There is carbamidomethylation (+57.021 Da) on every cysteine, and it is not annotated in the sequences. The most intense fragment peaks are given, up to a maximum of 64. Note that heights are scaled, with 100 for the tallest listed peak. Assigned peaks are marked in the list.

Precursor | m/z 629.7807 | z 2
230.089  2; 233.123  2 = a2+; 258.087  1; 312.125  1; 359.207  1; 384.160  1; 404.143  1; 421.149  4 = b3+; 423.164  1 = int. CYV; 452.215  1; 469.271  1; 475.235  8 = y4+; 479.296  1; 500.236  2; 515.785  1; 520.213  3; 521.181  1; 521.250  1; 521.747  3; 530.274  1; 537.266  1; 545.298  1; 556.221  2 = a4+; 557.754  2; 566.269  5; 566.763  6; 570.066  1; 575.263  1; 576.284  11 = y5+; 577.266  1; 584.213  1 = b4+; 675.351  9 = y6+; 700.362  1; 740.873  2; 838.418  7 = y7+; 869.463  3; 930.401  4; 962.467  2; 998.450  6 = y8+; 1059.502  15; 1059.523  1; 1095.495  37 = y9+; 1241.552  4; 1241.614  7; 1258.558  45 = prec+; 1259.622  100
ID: YPCYVTGWGR (prob. 99%)
Formula: C58H79N15O15S | Theoretical neutral mass: 1257.5601 Da | Error: -10.5 ppm | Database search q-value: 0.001 | Residues the ladder does not order: G7-R10

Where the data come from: Protease used: trypsin.